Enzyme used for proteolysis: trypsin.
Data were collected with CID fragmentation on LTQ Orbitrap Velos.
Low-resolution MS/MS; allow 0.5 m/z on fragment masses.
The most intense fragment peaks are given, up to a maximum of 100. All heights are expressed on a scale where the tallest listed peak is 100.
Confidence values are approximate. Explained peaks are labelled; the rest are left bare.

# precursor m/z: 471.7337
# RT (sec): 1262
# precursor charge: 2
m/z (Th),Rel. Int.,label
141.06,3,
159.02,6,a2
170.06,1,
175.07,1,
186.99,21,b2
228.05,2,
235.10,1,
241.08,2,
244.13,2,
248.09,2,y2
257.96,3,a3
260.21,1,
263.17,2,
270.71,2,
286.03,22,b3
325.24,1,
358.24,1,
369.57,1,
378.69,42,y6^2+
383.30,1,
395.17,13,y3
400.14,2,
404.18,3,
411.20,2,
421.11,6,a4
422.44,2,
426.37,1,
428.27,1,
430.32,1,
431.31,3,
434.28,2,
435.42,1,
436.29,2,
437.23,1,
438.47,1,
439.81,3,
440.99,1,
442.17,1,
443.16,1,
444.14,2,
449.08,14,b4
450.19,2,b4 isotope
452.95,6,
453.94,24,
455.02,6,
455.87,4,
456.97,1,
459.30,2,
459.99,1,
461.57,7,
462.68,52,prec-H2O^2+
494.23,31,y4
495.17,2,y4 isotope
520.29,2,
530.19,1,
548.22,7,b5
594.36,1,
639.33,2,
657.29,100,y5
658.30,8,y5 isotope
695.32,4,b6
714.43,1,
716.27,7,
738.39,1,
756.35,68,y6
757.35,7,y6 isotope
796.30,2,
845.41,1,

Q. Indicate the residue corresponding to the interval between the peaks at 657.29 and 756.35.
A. Between the peaks lies a gap of 99.06, matching valine (V), for which the residue mass is 99.07.

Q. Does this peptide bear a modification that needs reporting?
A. Yes, this peptide has oxidation on M6.

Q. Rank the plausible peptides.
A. GEVYVM[+15.9949]TK, probability 0.99

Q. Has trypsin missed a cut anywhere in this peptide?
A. No site was missed.

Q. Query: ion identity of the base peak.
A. The ion observed at m/z 657.29 is y5. It represents the last 5 residues (YVMTK), charge 1+.

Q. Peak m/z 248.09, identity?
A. m/z 248.09 corresponds to y2, i.e. the last 2 residues (TK), charge 1+.

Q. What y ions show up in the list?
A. y2, y3, y4, y5 and y6.